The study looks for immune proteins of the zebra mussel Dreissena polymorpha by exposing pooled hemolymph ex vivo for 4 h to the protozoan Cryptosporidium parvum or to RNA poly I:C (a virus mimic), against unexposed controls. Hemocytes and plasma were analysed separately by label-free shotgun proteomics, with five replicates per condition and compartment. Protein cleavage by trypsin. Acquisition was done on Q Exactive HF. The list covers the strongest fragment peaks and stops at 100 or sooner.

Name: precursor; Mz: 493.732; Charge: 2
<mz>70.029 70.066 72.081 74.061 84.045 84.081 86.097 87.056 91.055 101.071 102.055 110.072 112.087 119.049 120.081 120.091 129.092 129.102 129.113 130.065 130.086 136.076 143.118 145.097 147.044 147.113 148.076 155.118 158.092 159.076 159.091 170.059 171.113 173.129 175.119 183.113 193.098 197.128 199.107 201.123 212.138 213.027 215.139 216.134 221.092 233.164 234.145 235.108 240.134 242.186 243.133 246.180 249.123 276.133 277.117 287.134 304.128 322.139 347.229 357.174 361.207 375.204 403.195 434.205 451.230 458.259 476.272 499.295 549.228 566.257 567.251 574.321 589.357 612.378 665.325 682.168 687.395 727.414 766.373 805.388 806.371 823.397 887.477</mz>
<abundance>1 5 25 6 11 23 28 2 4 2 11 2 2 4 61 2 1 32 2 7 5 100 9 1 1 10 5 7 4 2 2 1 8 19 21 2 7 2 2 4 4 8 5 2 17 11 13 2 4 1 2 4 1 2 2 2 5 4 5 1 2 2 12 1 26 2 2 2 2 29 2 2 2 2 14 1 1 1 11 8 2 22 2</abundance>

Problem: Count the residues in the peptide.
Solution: The peptide has 8 residues.

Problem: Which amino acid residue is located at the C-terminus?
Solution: Arginine, written R.

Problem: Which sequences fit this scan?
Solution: YGTVDFER (prob. 99%)

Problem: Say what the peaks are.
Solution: 175.119 [y1+]; 451.230 [y3+]; 566.257 [y4+]; 665.325 [y5+]; 766.373 [y6+]; 823.397 [y7+]; 221.092 [b2+]; 322.139 [b3+]; 158.092 [y1-NH3+]; 287.134 [y2-NH3+]; 434.205 [y3-NH3+]; 549.228 [y4-NH3+]; 805.388 [y7-H2O+]; 806.371 [y7-NH3+]; 304.128 [b3-H2O+]; 403.195 [b4-H2O+]; 193.098 [a2+]; 159.076 [int(GT)]; 173.129 [int(TV-CO)]; 183.113 [int(TV-H2O)]; 201.123 [int(TV)]; 249.123 [int(FE-CO)]; 277.117 [int(FE)]; 72.081 [immonium V]; 74.061 [immonium T]; 84.045 [immonium E-H2O]; 102.055 [immonium E]; 112.087 [immonium R-NH3]; 120.081 [immonium F]; 129.113 [immonium R]; 136.076 [immonium Y]

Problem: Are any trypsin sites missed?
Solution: None were missed.

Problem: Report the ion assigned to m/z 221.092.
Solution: m/z 221.092, ion b2+, the first 2 residues (YG), charge 1+.

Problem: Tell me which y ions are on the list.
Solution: y1, y3, y4, y5, y6 and y7.